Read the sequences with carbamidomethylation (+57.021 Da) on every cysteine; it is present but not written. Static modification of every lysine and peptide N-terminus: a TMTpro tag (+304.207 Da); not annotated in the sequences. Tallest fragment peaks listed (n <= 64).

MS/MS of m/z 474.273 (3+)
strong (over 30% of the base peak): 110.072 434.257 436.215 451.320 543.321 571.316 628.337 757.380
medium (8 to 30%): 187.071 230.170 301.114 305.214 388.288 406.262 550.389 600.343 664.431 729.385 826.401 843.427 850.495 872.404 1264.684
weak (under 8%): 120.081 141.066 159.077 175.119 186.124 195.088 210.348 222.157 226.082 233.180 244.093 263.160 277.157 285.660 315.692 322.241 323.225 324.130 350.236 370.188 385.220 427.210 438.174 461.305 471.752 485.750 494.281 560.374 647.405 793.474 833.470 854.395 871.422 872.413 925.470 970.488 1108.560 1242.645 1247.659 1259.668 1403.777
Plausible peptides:
  EHGENVK	99%
Elemental formula: C49[13C]14H103N13[15N]4O19
Calculated monoisotopic mass: 1419.7967 Da
Intensity explained: 83%
Backbone bonds with an ion: 6 of 6
Organism: Python bivittatus
Neutral mass: 1419.797 Da
Order taken from the database: none
Assigned peaks:
* 451.320 = y1
* 550.389 = y2
* 664.431 = y3
* 793.474 = y4
* 850.495 = y5
* 494.281 = y6(2+)
* 434.257 = b1
* 571.316 = b2
* 628.337 = b3
* 757.380 = b4
* 871.422 = b5
* 436.215 = b5(2+)
* 970.488 = b6
* 485.750 = b6(2+)
* 647.405 = y3-NH3
* 833.470 = y5-NH3
* 277.157 = b2-H2O(2+)
* 370.188 = b4-H2O(2+)
* 854.395 = b5-NH3
* 427.210 = b5-H2O(2+)
* 406.262 = a1
* 543.321 = a2
* 600.343 = a3
* 729.385 = a4
* 843.427 = a5
* 159.077 = int. GE-CO
* 187.071 = int. GE
* 195.088 = int. HG
* 226.082 = int. EN-H2O
* 244.093 = int. EN
* 301.114 = int. GEN
* 324.130 = int. HGE
* 438.174 = int. HGEN
* 110.072 = imm H
* 305.214 = tag ion
* 872.413 = b5 M+1

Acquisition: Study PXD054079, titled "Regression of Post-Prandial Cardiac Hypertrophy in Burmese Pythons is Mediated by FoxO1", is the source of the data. The sample was prepared from Python bivittatus. Sample conditions: material: heart ventricle tissue; mixed: pooled feeding timepoints (TMT multiplex). The digesting enzyme was trypsin. Mass spectrometer: Q Exactive HF-X. Processing: isotope clusters collapsed and converted to charge 1; other peaks left as measured.